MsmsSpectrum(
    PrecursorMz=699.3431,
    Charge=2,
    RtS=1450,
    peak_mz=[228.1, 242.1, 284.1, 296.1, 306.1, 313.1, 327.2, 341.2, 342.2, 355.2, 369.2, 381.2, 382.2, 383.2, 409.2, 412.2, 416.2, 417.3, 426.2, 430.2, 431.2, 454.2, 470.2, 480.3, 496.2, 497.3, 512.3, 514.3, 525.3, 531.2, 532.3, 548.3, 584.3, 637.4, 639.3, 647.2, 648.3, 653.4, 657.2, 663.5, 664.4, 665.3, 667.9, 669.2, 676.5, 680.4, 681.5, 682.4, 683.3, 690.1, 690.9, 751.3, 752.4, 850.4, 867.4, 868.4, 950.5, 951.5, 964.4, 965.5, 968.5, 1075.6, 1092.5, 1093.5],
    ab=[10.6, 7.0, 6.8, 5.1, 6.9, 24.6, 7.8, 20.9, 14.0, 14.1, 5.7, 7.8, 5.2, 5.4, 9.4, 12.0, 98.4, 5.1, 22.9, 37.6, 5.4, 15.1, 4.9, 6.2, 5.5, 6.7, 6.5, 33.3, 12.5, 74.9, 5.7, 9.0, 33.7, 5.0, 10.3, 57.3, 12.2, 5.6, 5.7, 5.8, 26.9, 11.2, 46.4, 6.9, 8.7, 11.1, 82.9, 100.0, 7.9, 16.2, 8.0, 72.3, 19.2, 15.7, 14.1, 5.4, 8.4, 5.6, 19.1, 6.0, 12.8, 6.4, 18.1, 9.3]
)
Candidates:
1) [+57.0215]-FTQNVGYTPEGK: 75%
Precursor neutral mass: 1396.672 Da
Ion assignments: 416.2 -> b3-H2O | 531.2 -> y5 | 751.3 -> y7 | 647.2 -> b5 | 430.2 -> y4 | 752.4 -> y7 iso1 | 964.4 -> y9 | 1092.5 -> y10 | 850.4 -> y8 | 867.4 -> b7 | 968.5 -> b8 | 648.3 -> b5 iso1 | 412.2 -> y4-H2O | 1093.5 -> y10 iso1 | 548.3 -> b4 | 306.1 -> b2 | 1075.6 -> y10-NH3 | 965.5 -> y9 iso1 | 532.3 -> y5 iso1 | 431.2 -> y4 iso1 | 868.4 -> b7 iso1 | 417.3 -> b3-H2O iso1

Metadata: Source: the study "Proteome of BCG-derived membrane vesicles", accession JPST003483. The biological source of the sample is Mycobacterium tuberculosis variant bovis BCG. Recorded for this sample: strain: BCG; material: membrane vesicles; extract: SDS-PAGE in-gel tryptic digest. Proteins were digested with trypsin. Instrument: LTQ Orbitrap Velos Pro. Fragments were measured at unit resolution, so match them within 0.5 m/z.